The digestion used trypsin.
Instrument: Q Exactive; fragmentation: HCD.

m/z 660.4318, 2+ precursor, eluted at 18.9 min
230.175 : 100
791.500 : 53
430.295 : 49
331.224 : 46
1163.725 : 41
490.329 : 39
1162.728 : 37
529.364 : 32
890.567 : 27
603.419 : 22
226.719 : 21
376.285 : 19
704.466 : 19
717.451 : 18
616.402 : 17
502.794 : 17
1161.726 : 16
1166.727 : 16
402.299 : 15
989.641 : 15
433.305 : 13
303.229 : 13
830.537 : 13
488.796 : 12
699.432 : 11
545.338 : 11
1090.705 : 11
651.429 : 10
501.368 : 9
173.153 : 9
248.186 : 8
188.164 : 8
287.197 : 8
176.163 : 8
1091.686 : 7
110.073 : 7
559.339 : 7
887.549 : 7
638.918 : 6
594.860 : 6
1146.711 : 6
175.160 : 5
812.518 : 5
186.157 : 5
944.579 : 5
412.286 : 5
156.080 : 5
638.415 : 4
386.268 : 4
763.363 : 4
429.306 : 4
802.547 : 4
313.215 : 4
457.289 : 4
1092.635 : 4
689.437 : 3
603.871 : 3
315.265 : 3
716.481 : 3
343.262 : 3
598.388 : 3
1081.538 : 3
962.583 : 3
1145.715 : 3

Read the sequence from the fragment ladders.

Given a precursor m/z of 660.4318 and a charge of 2+, the neutral mass equals 1318.849 Da.

y ladder, read from the C-terminal end, beginning with water plus a proton (19.018):
y1 376.285: +357.267 = K(+229.16)
y2 433.305: +57.020 = G
y3 490.329: +57.024 = G
y4 603.419: +113.090 = L/I
y5 704.466: +101.047 = T
y6 791.500: +87.034 = S
y7 890.567: +99.067 = V
y8 989.641: +99.074 = V
The whole peptide (MH+) lies 330.22 above the last y ion, matching T with the terminal +229.16

b ladder, starting at 1.007 for a proton, read from the N-terminus:
b1 331.224: +330.217 = T with the terminal +229.16
b2 430.295: +99.071 = V
b3 529.364: +99.069 = V
b4 616.402: +87.038 = S
b5 717.451: +101.049 = T
b6 830.537: +113.086 = L/I
b7 887.549: +57.012 = G
b8 944.579: +57.030 = G
Last b ion to MH+ minus water: 357.27 = K(+229.16)

With a calculated mass of 1318.823 Da, [TMT6plex]-TVVSTLGGK[TMT6plex] is the matched peptide. The steps do not tell L from I, so the letters chosen there are not shown by the ladders.

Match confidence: 99%
What each peak is: intact tag at 230.175 | a1 at 303.229 | b1 at 331.224 | y1 at 376.285 | a2 at 402.299 | b2-H2O at 412.286 | b2 at 430.295 | y2 at 433.305 | y3 at 490.329 | a3 at 501.368 | b3 at 529.364 | b4-H2O at 598.388 | y4 at 603.419 | b4 at 616.402 | parent-H2O++ at 651.429 | b5-H2O at 699.432 | y5 at 704.466 | b5 at 717.451 | y6 at 791.500 | a6 at 802.547 | b6-H2O at 812.518 | b6 at 830.537 | b7 at 887.549 | y7 at 890.567 | b8 at 944.579 | y8 at 989.641